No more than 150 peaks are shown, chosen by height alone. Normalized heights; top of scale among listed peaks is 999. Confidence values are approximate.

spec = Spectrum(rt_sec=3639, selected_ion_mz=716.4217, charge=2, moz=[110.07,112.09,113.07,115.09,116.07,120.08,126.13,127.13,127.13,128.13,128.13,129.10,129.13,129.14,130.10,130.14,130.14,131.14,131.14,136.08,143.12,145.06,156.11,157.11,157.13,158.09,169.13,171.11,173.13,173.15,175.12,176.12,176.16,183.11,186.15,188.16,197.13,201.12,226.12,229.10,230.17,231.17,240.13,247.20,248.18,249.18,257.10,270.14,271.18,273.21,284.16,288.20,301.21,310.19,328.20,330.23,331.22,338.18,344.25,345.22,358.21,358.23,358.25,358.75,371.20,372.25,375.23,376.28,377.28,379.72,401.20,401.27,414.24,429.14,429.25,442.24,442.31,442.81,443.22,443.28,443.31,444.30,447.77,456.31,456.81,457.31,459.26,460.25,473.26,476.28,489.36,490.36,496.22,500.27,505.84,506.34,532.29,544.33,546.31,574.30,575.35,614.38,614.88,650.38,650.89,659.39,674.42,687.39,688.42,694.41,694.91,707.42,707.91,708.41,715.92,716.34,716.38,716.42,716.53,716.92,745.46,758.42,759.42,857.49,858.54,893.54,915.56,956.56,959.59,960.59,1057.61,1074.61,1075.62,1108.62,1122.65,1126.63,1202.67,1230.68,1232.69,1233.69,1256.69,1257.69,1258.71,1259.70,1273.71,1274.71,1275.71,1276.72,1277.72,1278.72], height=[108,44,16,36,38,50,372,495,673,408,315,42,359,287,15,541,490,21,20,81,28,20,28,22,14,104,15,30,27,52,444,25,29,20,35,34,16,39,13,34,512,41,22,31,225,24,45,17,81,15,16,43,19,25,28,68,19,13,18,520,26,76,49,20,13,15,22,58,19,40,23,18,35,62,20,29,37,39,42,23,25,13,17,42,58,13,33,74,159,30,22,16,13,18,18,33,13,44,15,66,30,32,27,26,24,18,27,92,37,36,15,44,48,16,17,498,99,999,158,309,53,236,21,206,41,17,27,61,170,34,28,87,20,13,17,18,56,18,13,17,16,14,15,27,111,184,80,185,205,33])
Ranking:
1. (tmt)-QDTLAVVTSLR [0.99]
Calculated monoisotopic mass: 1430.8296 Da; Precursor mass error: -0.5 ppm; Backbone bonds with an ion: 10 of 10
Ion assignments: p(2+) (716.42); reporter ion (127.13); reporter ion (130.14); intact tag (230.17); reporter ion (127.13); reporter ion (130.14); y(1) (175.12); reporter ion (128.13); reporter ion (126.13); reporter ion (129.13); reporter ion (128.13); p(2+) 13C (716.92); reporter ion (129.14); b(5) (758.42); b(6) (857.49); y(9) (959.59); b(2) (473.26); y(1)-17 (158.09); b(4) (687.39); y(10) (1074.61); y(2)-17 (271.18); b(1) (358.23); a(1) (330.23); b(3) (574.30); b(7) (956.56); y(7) (745.46); p-17(2+) (707.91); immonium R-17 (112.09); p-18(2+) (707.42); y(2) (288.20); y(8) (858.54); intact tag 13C (231.17); y(9) 13C (960.59); y(4)-17 (459.26); y(4) (476.28); y(5) (575.35); b(8) (1057.61); y(6) (674.42); y(3)-17 (358.21); y(1) 13C (176.12); int(DTLA) (401.20); y(3) (375.23); y(1)-18 (157.11); reporter ion (131.14); b(5) 13C (759.42); reporter ion (131.14); y(10) 13C (1075.62); b(9)-18 (1126.63); a(4) (659.39); p-17(2+) 13C (708.41); a(3) (546.31)

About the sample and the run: The sample material stems from Synechococcus elongatus PCC 7942 = FACHB-805. The proteins were cleaved with trypsin.